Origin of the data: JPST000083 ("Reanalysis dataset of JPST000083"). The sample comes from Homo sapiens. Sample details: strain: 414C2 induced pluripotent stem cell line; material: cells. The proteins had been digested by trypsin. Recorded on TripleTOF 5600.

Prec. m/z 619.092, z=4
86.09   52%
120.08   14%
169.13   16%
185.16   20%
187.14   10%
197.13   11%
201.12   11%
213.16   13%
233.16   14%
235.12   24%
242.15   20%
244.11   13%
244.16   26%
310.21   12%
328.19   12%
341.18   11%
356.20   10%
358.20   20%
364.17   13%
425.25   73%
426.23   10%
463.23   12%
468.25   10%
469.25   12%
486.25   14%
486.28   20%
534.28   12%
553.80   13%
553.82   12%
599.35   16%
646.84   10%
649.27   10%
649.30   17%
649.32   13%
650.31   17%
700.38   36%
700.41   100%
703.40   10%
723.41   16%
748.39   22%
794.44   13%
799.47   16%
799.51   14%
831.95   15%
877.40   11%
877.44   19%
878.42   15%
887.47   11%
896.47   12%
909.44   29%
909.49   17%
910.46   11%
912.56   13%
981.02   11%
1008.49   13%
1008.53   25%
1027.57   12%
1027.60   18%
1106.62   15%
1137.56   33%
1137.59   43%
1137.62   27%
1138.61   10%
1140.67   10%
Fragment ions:
244.16	y2 +PK
358.20	y3 +N
486.28	y4 +Q
599.35	y5 +I
700.41	y6 +T
799.47	y7 +V
912.56	y8 +L
1027.57	y9 +D
1140.67	y10 +L
909.44	b8
1008.53	b9 +V
1137.56	b10 +E
887.47	b16 2+
341.18	y3-NH3
831.95	y15-NH3 2+
981.02	y18-H2O 2+
233.16	a2
310.21	int(PVL)
328.19	int(VLD)
463.23	int(PHEV)
86.09	imm(L/I)
Top hit: LFPHEVADVEPVLDLVTIQNPK (prob. 99%)
Mods: none | Explained intensity: 40% | Cleavages seen: 12 of 21 | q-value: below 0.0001 | Precursor neutral mass: 2472.339 Da